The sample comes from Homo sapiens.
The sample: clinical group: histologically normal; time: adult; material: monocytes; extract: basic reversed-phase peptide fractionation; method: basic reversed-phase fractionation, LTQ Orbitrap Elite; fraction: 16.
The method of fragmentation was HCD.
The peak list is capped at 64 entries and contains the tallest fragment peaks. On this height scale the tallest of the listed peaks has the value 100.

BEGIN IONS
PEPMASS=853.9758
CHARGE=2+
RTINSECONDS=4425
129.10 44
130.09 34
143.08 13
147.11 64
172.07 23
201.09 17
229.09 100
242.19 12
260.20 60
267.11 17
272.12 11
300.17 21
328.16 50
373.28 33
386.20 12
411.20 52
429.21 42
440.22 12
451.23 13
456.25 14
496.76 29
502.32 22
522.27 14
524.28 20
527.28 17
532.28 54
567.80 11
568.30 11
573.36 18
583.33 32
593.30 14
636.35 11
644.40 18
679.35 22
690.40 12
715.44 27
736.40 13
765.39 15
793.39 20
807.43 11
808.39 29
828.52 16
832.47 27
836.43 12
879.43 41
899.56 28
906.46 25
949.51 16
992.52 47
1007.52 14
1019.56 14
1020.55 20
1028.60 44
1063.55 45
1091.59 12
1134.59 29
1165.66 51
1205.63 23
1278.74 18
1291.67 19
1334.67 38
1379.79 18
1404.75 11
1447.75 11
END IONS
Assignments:
y(1) +K 147.11
y(2) +L 260.20
y(3) +L 373.28
y(4) +E 502.32
y(5) +A 573.36
y(6) +A 644.40
y(7) +A 715.44
y(8) +L 828.52
y(9) +A 899.56
y(10) +E 1028.60
y(11) +H 1165.66
y(11)++ 583.33
y(12) +L 1278.74
y(13) +T 1379.79
y(13)++ 690.40
b(2) +[+43.0058]-GA 172.07
b(3) +G 229.09
b(4) +V 328.16
b(5) +T 429.21
b(7) +LH 679.35
b(8) +E 808.39
b(9) +A 879.43
b(9)++ 440.22
b(10) +L 992.52
b(10)++ 496.76
b(11) +A 1063.55
b(11)++ 532.28
b(12) +A 1134.59
b(12)++ 567.80
b(13) +A 1205.63
b(14) +E 1334.67
b(15) +L 1447.75
y(1)-H2O 129.10
y(1)-NH3 130.09
y(2)-H2O 242.19
b(5)-H2O 411.20
b(6)-H2O 524.28
a(4) 300.17
AA internal 143.08
EA internal 201.09
HE internal 267.11
AAE internal 272.12
LHEA internal 451.23
b(12)++ isotope 568.30
ID: [+43.0058]-GAGVTLHEALAAAELLK
Match confidence: high, 99%
Molecular formula: C75H127N21O24 | Share of listed intensity explained: 81% | Order not fixed by the main ion series: G1-A2